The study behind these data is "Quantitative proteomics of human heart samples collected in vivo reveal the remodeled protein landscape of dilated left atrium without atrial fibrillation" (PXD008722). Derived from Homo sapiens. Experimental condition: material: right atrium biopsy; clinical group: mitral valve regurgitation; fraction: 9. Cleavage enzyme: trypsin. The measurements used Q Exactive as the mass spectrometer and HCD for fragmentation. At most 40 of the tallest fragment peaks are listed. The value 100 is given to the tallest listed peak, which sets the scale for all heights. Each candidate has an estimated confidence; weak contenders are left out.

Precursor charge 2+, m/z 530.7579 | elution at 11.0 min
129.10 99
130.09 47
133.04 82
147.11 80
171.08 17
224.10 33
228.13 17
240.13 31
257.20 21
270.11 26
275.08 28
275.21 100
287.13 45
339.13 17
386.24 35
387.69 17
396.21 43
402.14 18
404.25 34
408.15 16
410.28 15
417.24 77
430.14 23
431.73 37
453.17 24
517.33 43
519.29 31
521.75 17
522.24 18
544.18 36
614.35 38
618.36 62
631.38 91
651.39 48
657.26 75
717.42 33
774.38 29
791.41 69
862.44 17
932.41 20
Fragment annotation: y1 147.11; y2 275.21; y3 404.25; y4 517.33; y5 631.38; y6 791.41; y6^2 396.21; y7 862.44; y7^2 431.73; b3 270.11; b4 430.14; b5 544.18; b6 657.26; y1-18 129.10; y1-17 130.09; y2-18 257.20; y3-18 386.24; y5-17 614.35; y6-17 774.38; y6-17^2 387.69; a2 171.08; a4 402.14; prec-18^2 521.75; prec-17^2 522.24; NL internal 228.13; C[Carbamidomethyl]N internal 275.08; imm(C(cam)) 133.04
First choice: [Gln->pyro-Glu]-QSAC[Carbamidomethyl]NLEKK - 99%
Formula: C43H73N13O16S | Share of listed intensity explained: 72% | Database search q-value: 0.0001 | Measured neutral mass: 1059.501 Da | Residues the ladder does not order: Q1-S2